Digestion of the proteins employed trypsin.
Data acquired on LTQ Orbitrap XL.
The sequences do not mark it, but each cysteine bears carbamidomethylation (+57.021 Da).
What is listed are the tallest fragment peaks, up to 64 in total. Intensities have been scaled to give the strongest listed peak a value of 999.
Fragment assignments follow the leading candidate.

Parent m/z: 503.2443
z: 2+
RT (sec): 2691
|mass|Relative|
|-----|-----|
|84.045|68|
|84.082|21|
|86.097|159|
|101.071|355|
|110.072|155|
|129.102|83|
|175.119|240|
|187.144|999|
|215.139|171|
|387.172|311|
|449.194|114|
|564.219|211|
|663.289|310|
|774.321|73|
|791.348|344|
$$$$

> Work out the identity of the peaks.
175.119 -> y1 | 449.194 -> y3 | 564.219 -> y4 | 663.289 -> y5 | 791.348 -> y6 | 215.139 -> b2 | 774.321 -> y6-NH3 | 387.172 -> y6-H2O++ | 187.144 -> a2 | 84.045 -> immonium Q-NH3 | 86.097 -> immonium L/I | 101.071 -> immonium Q

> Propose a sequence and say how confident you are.
TLQVDCNR 99%

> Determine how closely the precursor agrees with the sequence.
That is an error of +3.1 ppm, since the calculated m/z is 503.2427.

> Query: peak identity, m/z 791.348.
At m/z 791.348: y6, corresponding to the last 6 residues (QVDCNR), charge 1+.

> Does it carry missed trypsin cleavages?
No missed cleavages.